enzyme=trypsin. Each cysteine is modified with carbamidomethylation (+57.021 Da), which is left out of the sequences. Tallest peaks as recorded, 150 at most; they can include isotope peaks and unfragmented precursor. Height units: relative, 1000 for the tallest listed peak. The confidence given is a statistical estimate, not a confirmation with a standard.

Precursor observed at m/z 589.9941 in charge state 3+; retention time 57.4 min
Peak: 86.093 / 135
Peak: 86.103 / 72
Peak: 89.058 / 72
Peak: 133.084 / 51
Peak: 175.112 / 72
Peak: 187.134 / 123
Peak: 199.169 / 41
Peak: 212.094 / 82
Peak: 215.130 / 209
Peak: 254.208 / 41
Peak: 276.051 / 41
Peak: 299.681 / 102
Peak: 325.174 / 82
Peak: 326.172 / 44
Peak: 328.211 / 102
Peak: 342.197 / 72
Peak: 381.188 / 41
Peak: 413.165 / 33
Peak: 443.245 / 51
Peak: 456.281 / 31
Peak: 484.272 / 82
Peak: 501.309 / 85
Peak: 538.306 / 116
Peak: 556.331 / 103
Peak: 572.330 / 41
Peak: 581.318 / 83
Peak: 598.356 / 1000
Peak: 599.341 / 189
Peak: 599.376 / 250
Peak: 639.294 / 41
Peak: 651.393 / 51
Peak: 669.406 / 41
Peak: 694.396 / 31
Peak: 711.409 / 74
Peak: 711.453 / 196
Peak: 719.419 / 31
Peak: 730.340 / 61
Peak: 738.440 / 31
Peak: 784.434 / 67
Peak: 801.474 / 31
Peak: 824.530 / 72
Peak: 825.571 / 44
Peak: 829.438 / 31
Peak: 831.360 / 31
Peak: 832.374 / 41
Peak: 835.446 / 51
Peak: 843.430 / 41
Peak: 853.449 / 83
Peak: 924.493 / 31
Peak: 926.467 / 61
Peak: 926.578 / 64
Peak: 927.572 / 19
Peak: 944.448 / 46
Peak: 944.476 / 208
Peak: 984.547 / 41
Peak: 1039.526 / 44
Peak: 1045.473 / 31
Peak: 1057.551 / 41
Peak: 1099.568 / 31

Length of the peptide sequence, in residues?
The peptide has 15 residues.

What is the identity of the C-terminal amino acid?
Arginine, written R.

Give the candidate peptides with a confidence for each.
* TLLLDIDCIIPNIVR - secure

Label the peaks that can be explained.
  598.356 y5
  944.476 b8
  711.453 y6
  86.093 Imm-L/I
  556.331 b5
  299.681 y5++
  501.309 y4
  484.272 y8-NH3++
  342.197 internal LLD
  824.530 y7
  784.434 b7
  926.467 b8-H2O
  651.393 b6-H2O
  1039.526 b9-H2O
  669.406 b6
  984.547 y8
  1057.551 b9
  1099.568 y9

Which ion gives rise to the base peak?
The ion y5 gives the peak at m/z 598.356; it corresponds to the last 5 residues (PNIVR), charge 1+.